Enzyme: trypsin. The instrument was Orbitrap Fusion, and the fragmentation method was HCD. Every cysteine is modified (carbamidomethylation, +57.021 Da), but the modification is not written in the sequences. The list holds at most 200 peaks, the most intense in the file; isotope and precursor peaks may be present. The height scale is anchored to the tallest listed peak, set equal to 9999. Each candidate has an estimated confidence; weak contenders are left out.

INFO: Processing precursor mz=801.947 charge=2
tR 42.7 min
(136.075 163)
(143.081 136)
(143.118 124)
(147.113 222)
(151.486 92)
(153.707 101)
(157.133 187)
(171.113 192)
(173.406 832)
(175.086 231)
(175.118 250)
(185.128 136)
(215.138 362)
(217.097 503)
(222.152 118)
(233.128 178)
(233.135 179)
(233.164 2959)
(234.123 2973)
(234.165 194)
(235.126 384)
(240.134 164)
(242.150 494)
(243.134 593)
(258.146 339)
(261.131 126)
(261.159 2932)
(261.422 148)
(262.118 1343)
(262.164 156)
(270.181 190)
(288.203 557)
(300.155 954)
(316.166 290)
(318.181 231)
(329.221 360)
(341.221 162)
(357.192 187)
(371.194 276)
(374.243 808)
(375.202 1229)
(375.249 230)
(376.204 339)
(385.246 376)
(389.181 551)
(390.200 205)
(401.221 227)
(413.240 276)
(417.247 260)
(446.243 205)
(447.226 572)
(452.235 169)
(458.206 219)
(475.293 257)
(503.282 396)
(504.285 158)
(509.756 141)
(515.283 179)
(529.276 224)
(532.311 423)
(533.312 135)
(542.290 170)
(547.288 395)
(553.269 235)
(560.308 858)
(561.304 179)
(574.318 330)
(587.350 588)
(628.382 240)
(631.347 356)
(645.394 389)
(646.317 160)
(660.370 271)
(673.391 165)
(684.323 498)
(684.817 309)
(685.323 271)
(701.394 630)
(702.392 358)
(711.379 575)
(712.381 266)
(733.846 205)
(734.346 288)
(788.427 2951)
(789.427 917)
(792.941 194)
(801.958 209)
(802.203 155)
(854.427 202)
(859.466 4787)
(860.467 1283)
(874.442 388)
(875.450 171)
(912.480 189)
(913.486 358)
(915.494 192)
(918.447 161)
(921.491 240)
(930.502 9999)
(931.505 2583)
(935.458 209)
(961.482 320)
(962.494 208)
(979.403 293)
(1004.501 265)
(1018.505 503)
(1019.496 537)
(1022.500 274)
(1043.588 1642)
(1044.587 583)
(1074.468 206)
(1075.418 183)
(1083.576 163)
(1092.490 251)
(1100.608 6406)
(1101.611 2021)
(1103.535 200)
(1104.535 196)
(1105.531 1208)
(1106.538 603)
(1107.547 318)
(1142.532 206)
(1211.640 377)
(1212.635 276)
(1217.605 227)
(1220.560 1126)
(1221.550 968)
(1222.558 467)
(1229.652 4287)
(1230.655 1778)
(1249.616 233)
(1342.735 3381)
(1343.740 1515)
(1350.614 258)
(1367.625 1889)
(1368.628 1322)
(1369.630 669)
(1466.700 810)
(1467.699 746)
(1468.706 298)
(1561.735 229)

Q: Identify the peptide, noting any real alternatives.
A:
1. FILEGIAASNGLELR 0.99

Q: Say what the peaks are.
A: y1 = 175.12, y2 = 288.20, y3 = 417.25, y5 = 587.35, y6 = 701.39, y7 = 788.43, y8 = 859.47, y9 = 930.50, y10 = 1043.59, y11 = 1100.61, y12 = 1229.65, y13 = 1342.74, b2 = 261.16, b3 = 374.24, b4 = 503.28, b5 = 560.31, b6 = 673.39, y9-H2O = 912.48, y11-NH3 = 1083.58, y12-H2O = 1211.64, a2 = 233.16, a4 = 475.29, a5 = 532.31, a6 = 645.39, prec-H2O^2 = 792.94, internal AA = 143.08, internal GI-CO = 143.12, internal IA-CO = 157.13, internal GI = 171.11, internal IA = 185.13, internal LE-CO = 215.14, internal GIA = 242.15, internal LE = 243.13, internal LEG = 300.16, internal EGIA = 371.19, internal ILEG = 413.24, a2 iso1 = 234.17, b2 iso1 = 262.16, b3 iso1 = 375.25, b4 iso1 = 504.29, a5 iso1 = 533.31, y6 iso1 = 702.39, y7 iso1 = 789.43, y8 iso1 = 860.47, y9 iso1 = 931.51, y10 iso1 = 1044.59, y11 iso1 = 1101.61, y12-H2O iso1 = 1212.64, y12 iso1 = 1230.66, y13 iso1 = 1343.74

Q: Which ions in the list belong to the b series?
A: b2, b3, b4, b5 and b6.